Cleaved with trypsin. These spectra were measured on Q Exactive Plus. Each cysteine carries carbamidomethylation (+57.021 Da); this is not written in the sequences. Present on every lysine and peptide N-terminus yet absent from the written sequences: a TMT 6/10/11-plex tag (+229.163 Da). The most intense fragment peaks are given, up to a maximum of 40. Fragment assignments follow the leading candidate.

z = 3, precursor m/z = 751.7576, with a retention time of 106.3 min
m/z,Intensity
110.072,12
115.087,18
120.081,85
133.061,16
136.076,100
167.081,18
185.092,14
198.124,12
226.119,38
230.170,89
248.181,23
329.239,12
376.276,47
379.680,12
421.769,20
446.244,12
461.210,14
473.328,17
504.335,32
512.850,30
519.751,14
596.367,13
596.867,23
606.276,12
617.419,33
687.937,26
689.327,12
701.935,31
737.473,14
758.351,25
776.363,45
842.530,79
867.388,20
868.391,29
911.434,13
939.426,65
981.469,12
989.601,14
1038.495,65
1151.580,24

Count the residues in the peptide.
Peptide length = 15 residues.

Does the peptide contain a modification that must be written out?
The answer is no.

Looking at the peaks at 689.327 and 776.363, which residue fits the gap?
The interval measures 87.036 and matches serine (S), residue mass 87.032.

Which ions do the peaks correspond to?
- y(1) +K, 376.276
- y(2) +Q, 504.335
- y(3) +L, 617.419
- y(5) +PQ, 842.530
- y(5)^2, 421.769
- y(6) +F, 989.601
- b(2) +ES, 446.244
- b(4) +EN, 689.327
- b(5) +S, 776.363
- b(6) +Y, 939.426
- b(7) +V, 1038.495
- b(8) +I, 1151.580
- b(5)-H2O, 758.351
- a(6), 911.434
- internal PQ-CO, 198.124
- internal PQ, 226.119
- Imm-F, 120.081
- Imm-Y, 136.076
- intact tag, 230.170

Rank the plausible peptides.
ESENSYVILFPQLQK, very strong, 99%

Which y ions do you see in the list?
y1, y2, y3, y5 and y6.